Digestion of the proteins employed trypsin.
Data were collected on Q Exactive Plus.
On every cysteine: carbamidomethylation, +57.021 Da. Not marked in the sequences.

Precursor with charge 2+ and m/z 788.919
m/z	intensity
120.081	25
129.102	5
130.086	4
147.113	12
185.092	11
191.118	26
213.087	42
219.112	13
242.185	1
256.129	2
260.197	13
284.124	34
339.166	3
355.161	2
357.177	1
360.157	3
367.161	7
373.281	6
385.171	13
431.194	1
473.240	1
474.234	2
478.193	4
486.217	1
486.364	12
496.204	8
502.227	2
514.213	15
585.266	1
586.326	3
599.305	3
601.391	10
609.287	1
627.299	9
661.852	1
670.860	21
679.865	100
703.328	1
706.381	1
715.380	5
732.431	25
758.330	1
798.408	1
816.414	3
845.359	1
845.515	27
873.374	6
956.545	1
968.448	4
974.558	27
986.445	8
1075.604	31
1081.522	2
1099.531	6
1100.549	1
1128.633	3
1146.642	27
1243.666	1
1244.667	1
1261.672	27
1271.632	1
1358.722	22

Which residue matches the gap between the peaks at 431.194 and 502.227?
The residue mass of alanine (A) is 71.037, which matches the gap of 71.033.

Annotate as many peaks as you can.
imm F = 120.081, y1-H2O = 129.102, y1-NH3 = 130.086, y1 = 147.113, internal-PD-CO = 185.092, a2 = 191.118, internal-PD = 213.087, b2 = 219.112, y2-H2O = 242.185, y2 = 260.197, internal-APD = 284.124, internal-APDA = 355.161, internal-IMD = 360.157, y3 = 373.281, internal-PDAT = 385.171, b4 = 431.194, internal-IMDL = 473.240, a5 = 474.234, y4 = 486.364, b5 = 502.227, internal-PDATE = 514.213, b6-H2O = 585.266, y5 = 601.391, internal-PDATEI = 627.299, y12-H2O 2+ = 670.860, y12 2+ = 679.865, y13-H2O 2+ = 706.381, y13 2+ = 715.380, y6 = 732.431, y7 = 845.515, y8-H2O = 956.545, y8 = 974.558, y9 = 1075.604, y10-H2O = 1128.633, y10 = 1146.642, y11-H2O = 1243.666, y11-H2O M+1 = 1244.667, y11 = 1261.672, y12 = 1358.722

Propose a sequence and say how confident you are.
FAPDATEIMDLLLK (0.99)

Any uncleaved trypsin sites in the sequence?
None.

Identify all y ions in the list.
y1, y2, y3, y4, y5, y6, y7, y8, y9, y10, y11, y12 and y13.

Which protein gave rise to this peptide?
TOG domain-containing protein (NEZAVI_LOCUS12259, A0A9P0HL07), residues 573 to 586.

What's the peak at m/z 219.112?
m/z 219.112 is due to b2, that is, the first 2 residues (FA), charge 1+.